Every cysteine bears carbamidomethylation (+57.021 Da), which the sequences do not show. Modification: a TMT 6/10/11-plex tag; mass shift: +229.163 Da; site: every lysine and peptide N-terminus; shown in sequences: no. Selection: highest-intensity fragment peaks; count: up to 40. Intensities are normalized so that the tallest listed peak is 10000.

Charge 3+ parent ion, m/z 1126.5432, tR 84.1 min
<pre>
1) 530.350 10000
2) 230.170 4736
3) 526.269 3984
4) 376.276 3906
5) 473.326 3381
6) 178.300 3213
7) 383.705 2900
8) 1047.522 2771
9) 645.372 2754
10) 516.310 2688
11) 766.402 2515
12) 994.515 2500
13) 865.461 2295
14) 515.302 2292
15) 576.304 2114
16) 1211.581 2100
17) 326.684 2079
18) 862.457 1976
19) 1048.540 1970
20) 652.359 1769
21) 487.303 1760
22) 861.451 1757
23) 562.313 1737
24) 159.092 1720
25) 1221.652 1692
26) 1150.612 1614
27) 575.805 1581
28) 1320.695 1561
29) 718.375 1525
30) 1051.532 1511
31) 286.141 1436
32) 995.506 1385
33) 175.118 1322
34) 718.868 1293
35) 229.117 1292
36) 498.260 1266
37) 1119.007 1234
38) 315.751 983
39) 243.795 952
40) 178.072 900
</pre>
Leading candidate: DGIHNVEGVAVDWM[Oxidation]GDNLYWTDDGPK (near certain)
Molecular formula: C144[13C]8H223N35[15N]2O48S
Theoretical neutral mass: 3376.6076 Da
Precursor mass error: +0.0 ppm
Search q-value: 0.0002
Precursor neutral mass: 3376.608 Da
Stretches of unproven order: D1-I3, W13-Y19, T21-D22
Fragment annotation:
mz,ion
530.350,y3
230.170,tag ion
526.269,b8(2+)
376.276,y1
473.326,y2
383.705,b5(2+)
1047.522,y7
645.372,y4
766.402,b5
994.515,b7
865.461,b6
515.302,b3
576.304,b9(2+) 13C
326.684,b4(2+)
652.359,b4
487.303,a3
861.451,y6
159.092,Imm-W
1221.652,b10
1150.612,b9
575.805,b9(2+)
1320.695,b11
718.375,b12(2+)
1051.532,b8
286.141,int(VEG)
229.117,int(VE)

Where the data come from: Species in the dataset: Homo sapiens and Mus musculus. Experimental condition: method: TMT isobaric labelling, high pH reversed-phase fractionation, nanoLC-MS/MS DDA; fraction: fraction 10. The enzyme used for digestion was trypsin. Acquired with HCD fragmentation.